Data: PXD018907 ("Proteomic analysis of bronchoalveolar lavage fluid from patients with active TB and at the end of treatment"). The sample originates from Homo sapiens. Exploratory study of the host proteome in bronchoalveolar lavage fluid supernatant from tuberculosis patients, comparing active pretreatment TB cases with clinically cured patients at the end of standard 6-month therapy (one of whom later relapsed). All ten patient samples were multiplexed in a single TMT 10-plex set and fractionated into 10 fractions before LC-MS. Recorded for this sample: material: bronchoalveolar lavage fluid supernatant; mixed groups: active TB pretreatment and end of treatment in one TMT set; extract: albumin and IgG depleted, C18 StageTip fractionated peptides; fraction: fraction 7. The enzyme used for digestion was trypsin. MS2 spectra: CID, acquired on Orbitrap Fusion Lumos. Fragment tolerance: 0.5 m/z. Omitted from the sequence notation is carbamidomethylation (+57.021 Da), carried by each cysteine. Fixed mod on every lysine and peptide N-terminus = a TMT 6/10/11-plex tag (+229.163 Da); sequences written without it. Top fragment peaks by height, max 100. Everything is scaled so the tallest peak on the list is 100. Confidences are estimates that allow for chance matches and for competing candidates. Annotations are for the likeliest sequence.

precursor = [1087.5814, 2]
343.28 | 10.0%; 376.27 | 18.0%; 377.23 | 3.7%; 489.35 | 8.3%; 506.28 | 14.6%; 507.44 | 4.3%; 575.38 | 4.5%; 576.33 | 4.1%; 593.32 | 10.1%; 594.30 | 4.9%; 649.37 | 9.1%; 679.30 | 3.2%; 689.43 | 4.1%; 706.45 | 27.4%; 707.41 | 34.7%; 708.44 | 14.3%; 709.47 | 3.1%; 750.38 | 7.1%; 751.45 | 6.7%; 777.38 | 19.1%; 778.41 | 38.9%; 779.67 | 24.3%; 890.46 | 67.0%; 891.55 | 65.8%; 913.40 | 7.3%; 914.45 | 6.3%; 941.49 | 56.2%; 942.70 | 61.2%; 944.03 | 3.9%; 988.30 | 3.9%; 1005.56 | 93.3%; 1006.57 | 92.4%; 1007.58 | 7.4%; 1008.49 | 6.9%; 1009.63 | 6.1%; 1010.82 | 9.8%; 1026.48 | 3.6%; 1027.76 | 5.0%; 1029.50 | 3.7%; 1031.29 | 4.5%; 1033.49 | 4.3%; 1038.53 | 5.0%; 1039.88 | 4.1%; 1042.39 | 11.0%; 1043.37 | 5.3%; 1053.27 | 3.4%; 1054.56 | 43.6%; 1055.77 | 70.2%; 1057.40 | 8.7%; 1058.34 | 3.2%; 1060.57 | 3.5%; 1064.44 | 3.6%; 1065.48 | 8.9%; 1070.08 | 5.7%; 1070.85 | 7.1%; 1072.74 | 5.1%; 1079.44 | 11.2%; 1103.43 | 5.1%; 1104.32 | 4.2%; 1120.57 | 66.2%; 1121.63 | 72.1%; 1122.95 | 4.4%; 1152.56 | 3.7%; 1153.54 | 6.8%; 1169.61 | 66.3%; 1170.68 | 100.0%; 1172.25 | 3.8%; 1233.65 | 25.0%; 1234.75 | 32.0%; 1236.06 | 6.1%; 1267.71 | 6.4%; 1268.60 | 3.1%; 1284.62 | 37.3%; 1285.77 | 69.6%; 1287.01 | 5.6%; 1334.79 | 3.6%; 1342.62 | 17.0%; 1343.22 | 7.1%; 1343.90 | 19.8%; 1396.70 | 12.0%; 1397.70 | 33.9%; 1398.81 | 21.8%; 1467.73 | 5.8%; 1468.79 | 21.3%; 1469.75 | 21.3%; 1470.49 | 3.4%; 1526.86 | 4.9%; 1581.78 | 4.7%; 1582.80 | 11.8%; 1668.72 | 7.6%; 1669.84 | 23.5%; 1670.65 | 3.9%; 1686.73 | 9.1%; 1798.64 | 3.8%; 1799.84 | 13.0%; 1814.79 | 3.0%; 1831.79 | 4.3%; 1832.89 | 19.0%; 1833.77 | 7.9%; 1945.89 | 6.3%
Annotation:
mz,ion
376.27,y1 +K
489.35,y2 +I
649.37,y3 +C
706.45,y4 +G
777.38,y5 +A
890.46,y6 +L
1005.56,y7 +D
1120.57,y8 +N(+0.98)
1233.65,y9 +L
1396.70,y10 +Y
1467.73,y11 +A
1581.78,y12 +N
343.28,b1 +L
506.28,b2 +Y
593.32,b3 +S
707.41,b4 +N
778.41,b5 +A
941.49,b6 +Y
1054.56,b7 +L
1169.61,b8 +N(+0.98)
1284.62,b9 +D
1397.70,b10 +L
1468.79,b11 +A
1814.79,y14-NH3
575.38,b3-H2O
1152.56,b8-NH3
1267.71,b9-NH3
679.30,a4
750.38,a5
913.40,a6
377.23,y1 isotope
507.44,b2 isotope
594.30,b3 isotope
708.44,b4 isotope
1268.60,b9-NH3 isotope
1398.81,b10 isotope
1469.75,b11 isotope
Sequences that fit:
* LYSNAYLN(+0.98)DLAGCIK, 99%
Modifications: deamidation on N8
Chemical formula: C92[13C]8H158N20[15N]2O29S
Monoisotopic mass: 2173.1495 Da
Share of listed intensity explained: 46%
Cleavages seen: 14 of 14
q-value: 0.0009
Protein match: Aldehyde dehydrogenase 1A1 (ALDH1A1, P00352)
Residues: 114-128
Organism: Homo sapiens
Order not fixed by the main ion series: none